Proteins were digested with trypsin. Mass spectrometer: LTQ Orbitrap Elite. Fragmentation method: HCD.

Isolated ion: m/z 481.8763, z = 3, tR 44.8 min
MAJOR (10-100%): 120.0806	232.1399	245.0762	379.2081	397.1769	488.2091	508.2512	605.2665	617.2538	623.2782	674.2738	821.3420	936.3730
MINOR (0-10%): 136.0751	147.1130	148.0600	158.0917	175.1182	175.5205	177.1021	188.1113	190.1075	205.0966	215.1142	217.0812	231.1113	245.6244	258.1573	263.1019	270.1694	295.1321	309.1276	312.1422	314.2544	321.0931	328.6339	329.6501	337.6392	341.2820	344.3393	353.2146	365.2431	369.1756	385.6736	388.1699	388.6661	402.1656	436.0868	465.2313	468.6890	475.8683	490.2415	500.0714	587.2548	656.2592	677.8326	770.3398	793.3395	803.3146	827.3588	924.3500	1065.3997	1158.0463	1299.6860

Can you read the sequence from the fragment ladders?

The precursor has m/z 481.8763 and charge 3+, which gives a neutral mass of 1442.607 Da.

Stepping through the y ions from the C-terminus, beginning from water plus a proton (19.018):
y1 175.1182: +156.1004 = R
y2 232.1399: +57.0217 = G
y3 379.2081: +147.0682 = F
y4 508.2512: +129.0431 = E
y5 623.2782: +115.0270 = D
y6 770.3398: +147.0616 = F
y7 827.3588: +57.0190 = G
What remains between the final y ion and the whole peptide (MH+)? 616.26 = a gap, left open

Start at 1.007 (a proton) and follow the b series from the N-terminus:
b2 258.1573: +257.1500 = a gap consistent with E + K, or R + T
b4 488.2091: +230.0518 = a gap consistent with D + D
b5 617.2538: +129.0447 = E
b6 674.2738: +57.0200 = G
b7 821.3420: +147.0682 = F
b8 936.3730: +115.0310 = D
b9 1065.3997: +129.0267 = E
Remaining mass between the last b ion and MH+ - H2O: 360.20 = a gap, left open

Partial sequence: <gap 257.1500><gap 230.0518>EGFDEFGR.

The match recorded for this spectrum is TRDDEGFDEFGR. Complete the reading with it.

257.1500 Da is TR, whose residues add up to 257.149.
230.0518 Da is DD, whose residues add up to 230.054.
Total: 1442.606 Da calculated, 1442.607 Da from the precursor.

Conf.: 0.99
Labelled peaks: imm F at 120.0806 | y1-NH3 at 158.0917 | y1 at 175.1182 | internal-GF-CO at 177.1021 | y3++ at 190.1075 | internal-GF at 205.0966 | y2-NH3 at 215.1142 | internal-DE-CO at 217.0812 | y2 at 232.1399 | internal-DE at 245.0762 | y4-H2O++ at 245.6244 | b2 at 258.1573 | internal-FD at 263.1019 | b5++ at 309.1276 | y5++ at 312.1422 | b6-H2O++ at 328.6339 | b6++ at 337.6392 | y3 at 379.2081 | y6++ at 385.6736 | b7-H2O++ at 402.1656 | b8++ at 468.6890 | precursor-H2O+++ at 475.8683 | b4 at 488.2091 | y4-H2O at 490.2415 | y4 at 508.2512 | y5-H2O at 605.2665 | b5 at 617.2538 | y5 at 623.2782 | b6-H2O at 656.2592 | b6 at 674.2738 | y6 at 770.3398 | b7 at 821.3420 | y7 at 827.3588 | b8 at 936.3730 | b9 at 1065.3997